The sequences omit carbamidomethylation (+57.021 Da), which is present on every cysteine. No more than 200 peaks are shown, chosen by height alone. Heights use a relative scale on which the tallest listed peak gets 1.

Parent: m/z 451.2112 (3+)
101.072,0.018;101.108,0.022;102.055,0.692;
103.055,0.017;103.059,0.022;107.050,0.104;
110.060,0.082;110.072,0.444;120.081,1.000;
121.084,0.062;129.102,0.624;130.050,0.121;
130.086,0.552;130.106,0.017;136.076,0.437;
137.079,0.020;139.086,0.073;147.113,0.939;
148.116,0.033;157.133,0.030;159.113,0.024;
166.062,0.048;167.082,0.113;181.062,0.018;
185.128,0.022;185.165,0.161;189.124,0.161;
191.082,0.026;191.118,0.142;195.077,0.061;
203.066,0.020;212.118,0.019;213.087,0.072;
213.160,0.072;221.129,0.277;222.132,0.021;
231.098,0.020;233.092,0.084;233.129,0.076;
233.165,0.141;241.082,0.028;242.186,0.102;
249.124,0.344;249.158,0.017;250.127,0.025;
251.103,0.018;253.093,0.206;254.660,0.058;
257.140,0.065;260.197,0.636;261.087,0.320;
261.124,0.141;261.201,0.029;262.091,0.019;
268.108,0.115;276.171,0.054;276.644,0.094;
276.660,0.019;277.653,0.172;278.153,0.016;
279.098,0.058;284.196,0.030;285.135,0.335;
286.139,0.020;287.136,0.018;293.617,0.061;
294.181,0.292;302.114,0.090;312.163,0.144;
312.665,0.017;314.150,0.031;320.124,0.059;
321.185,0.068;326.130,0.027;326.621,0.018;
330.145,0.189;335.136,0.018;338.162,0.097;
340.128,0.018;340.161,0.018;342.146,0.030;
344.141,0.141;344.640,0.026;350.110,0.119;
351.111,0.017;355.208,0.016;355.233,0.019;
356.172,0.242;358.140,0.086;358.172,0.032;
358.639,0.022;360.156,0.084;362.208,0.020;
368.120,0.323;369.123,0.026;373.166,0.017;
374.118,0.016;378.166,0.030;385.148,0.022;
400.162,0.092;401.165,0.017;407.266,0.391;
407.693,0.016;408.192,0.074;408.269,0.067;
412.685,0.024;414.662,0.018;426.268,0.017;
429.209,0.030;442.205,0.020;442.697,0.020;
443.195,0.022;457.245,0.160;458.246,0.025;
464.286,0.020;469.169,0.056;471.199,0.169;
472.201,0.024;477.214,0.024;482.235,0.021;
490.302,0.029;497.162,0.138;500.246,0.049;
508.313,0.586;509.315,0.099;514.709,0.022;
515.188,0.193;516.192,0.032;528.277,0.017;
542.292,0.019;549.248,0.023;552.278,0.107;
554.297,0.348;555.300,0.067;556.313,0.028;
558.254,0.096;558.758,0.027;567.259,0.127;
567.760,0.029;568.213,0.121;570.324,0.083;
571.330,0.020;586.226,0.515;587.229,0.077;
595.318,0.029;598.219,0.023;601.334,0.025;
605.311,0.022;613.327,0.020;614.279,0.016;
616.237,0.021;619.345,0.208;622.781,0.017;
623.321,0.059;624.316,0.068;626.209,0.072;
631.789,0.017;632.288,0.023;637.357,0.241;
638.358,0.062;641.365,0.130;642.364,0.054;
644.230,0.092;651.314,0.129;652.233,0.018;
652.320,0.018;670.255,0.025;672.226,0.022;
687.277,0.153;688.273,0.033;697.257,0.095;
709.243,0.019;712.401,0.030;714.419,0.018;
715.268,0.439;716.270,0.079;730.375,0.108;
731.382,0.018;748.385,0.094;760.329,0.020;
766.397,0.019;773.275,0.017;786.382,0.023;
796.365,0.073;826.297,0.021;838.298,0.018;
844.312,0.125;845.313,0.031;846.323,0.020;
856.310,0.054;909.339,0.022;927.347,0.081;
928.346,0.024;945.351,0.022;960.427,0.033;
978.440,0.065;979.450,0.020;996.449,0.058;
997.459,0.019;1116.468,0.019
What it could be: {"AFHDN[Deamidated]EETFLK": "99%"}
PTMs: deamidation on N5; Molecular formula: C61H86N14O21; Error: +1.9 ppm; Protein match: Albumin (ALB, P02768); Location: 150-160; Organism: Homo sapiens; Residues whose order the peaks leave open: A1-F2
Peak identities: imm. K at 101.108, imm. E at 102.055, imm. E isotope at 103.059, imm. H at 110.072, imm. F at 120.081, imm. F isotope at 121.084, y1-H2O at 129.102, y1-NH3 at 130.086, y1-H2O isotope at 130.106, y1 at 147.113, y1 isotope at 148.116, a2 at 191.118, int ET-H2O at 213.087, int TF-CO at 221.129, int TF-CO isotope at 222.132, int ET at 231.098, y2-H2O at 242.186, int TF at 249.124, int TF isotope at 250.127, int HD at 253.093, y4^2 at 254.660, int FH-CO at 257.140, y2 at 260.197, y2 isotope at 261.201, int FH at 285.135, int FH isotope at 286.139, b5^2 at 293.617, b3-H2O at 338.162, b3 at 356.172, b6^2 at 358.140, b6^2 isotope at 358.639, int ETF-H2O at 360.156, int TFL at 362.208, int HDN[Deamidated] at 368.120, int HDN[Deamidated] isotope at 369.123, int N[Deamidated]EE at 374.118, int ETF at 378.166, int FHD at 400.162, int FHD isotope at 401.165, y3 at 407.266, y3 isotope at 408.269, b4 at 471.199, b4 isotope at 472.201, y4-H2O at 490.302, int HDN[Deamidated]E at 497.162, y4 at 508.313, y4 isotope at 509.315, int FHDN[Deamidated] at 515.188, int FHDN[Deamidated] isotope at 516.192, y9-H2O^2 at 558.254, y9-H2O^2 isotope at 558.758, y9^2 at 567.259, y9^2 isotope at 567.760, b5-H2O at 568.213, b5 at 586.226, b5 isotope at 587.229, y5-H2O at 619.345, y10-H2O^2 at 631.789, y10-H2O^2 isotope at 632.288, y5 at 637.357, y5 isotope at 638.358, a6 at 687.277, b6-H2O at 697.257, b6 at 715.268, b6 isotope at 716.270, y6-H2O at 748.385, y6 at 766.397, b7-H2O at 826.297, b7 at 844.312, b7 isotope at 845.313, b7 2nd isotope at 846.323, b8-H2O at 927.347, b8-H2O isotope at 928.346, b8 at 945.351, y8-H2O at 978.440, y8-H2O isotope at 979.450, y8 at 996.449, y8 isotope at 997.459

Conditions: In terms of species, the sample is from Homo sapiens. The sample: material: stimulated saliva; extract: LysC and trypsin digest; method: nano-LC C18 reversed phase, Q Exactive HF, top12 DDA HCD. Which fragmentation method? HCD.